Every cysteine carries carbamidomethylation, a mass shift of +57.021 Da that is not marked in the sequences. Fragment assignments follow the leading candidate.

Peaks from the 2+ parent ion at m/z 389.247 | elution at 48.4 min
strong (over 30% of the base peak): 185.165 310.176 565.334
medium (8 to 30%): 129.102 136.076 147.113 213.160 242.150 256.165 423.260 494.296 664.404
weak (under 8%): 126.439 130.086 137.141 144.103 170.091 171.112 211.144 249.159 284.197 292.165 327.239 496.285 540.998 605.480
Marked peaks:
147.113	y1 +K
310.176	y2 +Y
423.260	y3 +I
494.296	y4 +A
565.334	y5 +A
664.404	y6 +V
213.160	b2 +LV
284.197	b3 +A
129.102	y1-18
130.086	y1-17
292.165	y2-18
185.165	a2
171.112	internal VA
242.150	internal VAA
256.165	internal AAI
136.076	imm(Y)
What it could be:
#1 LVAAIYK (99%)
Modifications: none; Chemical formula: C38H64N8O9; Calculated mass: 776.4796 Da; Bonds covered: 6 of 6; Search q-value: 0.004; Measured neutral mass: 776.479 Da; Order taken from the database: none

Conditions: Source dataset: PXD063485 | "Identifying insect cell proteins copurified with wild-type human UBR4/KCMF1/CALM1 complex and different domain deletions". Biological source: Trichoplusia ni. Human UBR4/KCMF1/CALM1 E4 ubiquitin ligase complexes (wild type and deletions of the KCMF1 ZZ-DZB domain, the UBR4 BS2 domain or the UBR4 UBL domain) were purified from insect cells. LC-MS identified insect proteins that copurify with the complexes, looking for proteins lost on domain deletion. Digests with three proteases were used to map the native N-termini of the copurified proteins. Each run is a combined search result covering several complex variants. Digest: trypsin. The fragmentation method was HCD, and the measurements were made on Orbitrap Exploris 480.